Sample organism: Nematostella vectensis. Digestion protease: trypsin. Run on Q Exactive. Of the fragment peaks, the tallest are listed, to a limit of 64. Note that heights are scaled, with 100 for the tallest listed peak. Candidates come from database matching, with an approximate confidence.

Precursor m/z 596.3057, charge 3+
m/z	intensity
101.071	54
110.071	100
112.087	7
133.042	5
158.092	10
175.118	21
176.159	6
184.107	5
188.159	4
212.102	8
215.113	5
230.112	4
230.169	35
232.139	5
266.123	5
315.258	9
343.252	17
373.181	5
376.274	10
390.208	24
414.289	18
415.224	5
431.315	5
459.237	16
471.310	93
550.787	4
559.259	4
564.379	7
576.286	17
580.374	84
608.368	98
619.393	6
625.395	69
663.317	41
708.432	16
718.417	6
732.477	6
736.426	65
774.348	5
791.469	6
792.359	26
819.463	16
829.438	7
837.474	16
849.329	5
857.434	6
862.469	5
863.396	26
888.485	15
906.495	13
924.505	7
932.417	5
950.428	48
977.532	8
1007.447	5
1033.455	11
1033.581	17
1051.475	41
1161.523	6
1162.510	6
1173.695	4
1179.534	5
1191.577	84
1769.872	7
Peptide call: [TMT6plex]-LAGHQTSAESWGTGR - very high, 99%
PTMs: a TMT 6/10/11-plex tag on the N-terminus | Elemental formula: C73[13C]4H120N23[15N]O25 | Calculated mass: 1785.8961 Da | Precursor error: -0.5 ppm | Cleavages seen: 13 of 14 | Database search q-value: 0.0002 | Protein's organism: Nematostella vectensis | Neutral mass: 1785.895 Da | Residues the ladder does not order: G12-T13
Assigned peaks: 101.071 -> imm. Q, 110.071 -> imm. H, 112.087 -> imm. R-NH3, 158.092 -> y(1)-NH3, 175.118 -> y(1), 212.102 -> int(QT-H2O), 215.113 -> y(2)-NH3, 230.112 -> int(QT), 230.169 -> cleaved tag, 232.139 -> y(2), 266.123 -> int(HQ), 315.258 -> a(1), 343.252 -> b(1), 373.181 -> y(4)-NH3, 390.208 -> y(4), 414.289 -> b(2), 471.310 -> b(3), 559.259 -> y(5)-NH3, 576.286 -> y(5), 580.374 -> a(4), 608.368 -> b(4), 663.317 -> y(6), 708.432 -> a(5), 718.417 -> b(5)-H2O, 736.426 -> b(5), 774.348 -> y(7)-H2O, 792.359 -> y(7), 819.463 -> b(6)-H2O, 837.474 -> b(6), 863.396 -> y(8), 906.495 -> b(7)-H2O, 924.505 -> b(7), 932.417 -> y(9)-H2O, 950.428 -> y(9), 977.532 -> b(8)-H2O, 1033.455 -> y(10)-H2O, 1051.475 -> y(10), 1161.523 -> y(11)-H2O, 1162.510 -> y(11)-NH3, 1179.534 -> y(11)